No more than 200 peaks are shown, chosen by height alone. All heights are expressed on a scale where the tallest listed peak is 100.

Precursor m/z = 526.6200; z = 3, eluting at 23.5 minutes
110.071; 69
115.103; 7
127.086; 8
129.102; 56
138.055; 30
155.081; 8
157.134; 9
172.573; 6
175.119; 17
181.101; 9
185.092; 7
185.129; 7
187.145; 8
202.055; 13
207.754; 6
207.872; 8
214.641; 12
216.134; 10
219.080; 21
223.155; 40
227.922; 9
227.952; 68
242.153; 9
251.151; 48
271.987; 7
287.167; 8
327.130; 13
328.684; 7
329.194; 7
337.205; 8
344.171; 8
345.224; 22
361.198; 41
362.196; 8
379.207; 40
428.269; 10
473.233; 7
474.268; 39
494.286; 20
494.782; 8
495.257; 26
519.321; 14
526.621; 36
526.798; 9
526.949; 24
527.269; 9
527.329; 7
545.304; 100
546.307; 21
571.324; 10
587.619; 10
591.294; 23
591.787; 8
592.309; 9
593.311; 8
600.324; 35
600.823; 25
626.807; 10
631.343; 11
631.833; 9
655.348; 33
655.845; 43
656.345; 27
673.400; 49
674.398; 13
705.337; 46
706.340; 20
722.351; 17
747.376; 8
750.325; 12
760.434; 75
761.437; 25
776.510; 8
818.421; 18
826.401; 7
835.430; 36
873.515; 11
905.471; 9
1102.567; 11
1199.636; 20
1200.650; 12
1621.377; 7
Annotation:
175.119 → y1
345.224 → y3
474.268 → y4
545.304 → y5
673.400 → y6
337.205 → y6²⁺
760.434 → y7
873.515 → y8
494.286 → y9²⁺
1102.567 → y10
1199.636 → y11
600.324 → y11²⁺
251.151 → b2
379.207 → b3
591.294 → b5
705.337 → b6
818.421 → b7
328.684 → y6-NH3²⁺
655.348 → y12-H2O²⁺
655.845 → y12-NH3²⁺
361.198 → b3-H2O
181.101 → b3-H2O²⁺
344.171 → b6-H2O²⁺
223.155 → a2
526.621 → precursor³⁺
216.134 → internal-SK
242.153 → internal-LQ
327.130 → internal-PDN
110.071 → H immonium
546.307 → y5+i
600.823 → y11²⁺+i
656.345 → y12-NH3²⁺+i
674.398 → y6+i
706.340 → b6+i
761.437 → y7+i
1200.650 → y11+i
Call: HLQPDNLSKAEAVR
Match confidence: secure
Modifications: none
Chemical formula: C67H112N22O22
Theoretical neutral mass: 1576.8322 Da
Bonds covered: 11 of 13
Protein: Microsomal triglyceride transfer protein large subunit (MTTP, G5AP62)
Measured neutral mass: 1576.838 Da
Stretches of unproven order: H1-L2, A12-V13

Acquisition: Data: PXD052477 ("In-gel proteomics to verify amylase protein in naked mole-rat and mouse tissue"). The study covers Mus musculus and Heterocephalus glaber. Tissue homogenized in RIPA, SDS-PAGE, gel bands (22-65 kDa) excised, reduced, alkylated, trypsin digested, StageTip cleanup; nanoLC C18 on Orbitrap Exploris 480 with FAIMS (-40/-60 V), DDA top 12. Experimental condition: extract: in-gel tryptic digest. For digestion, trypsin was used. The measurements used Orbitrap Exploris 480 as the mass spectrometer and HCD for fragmentation.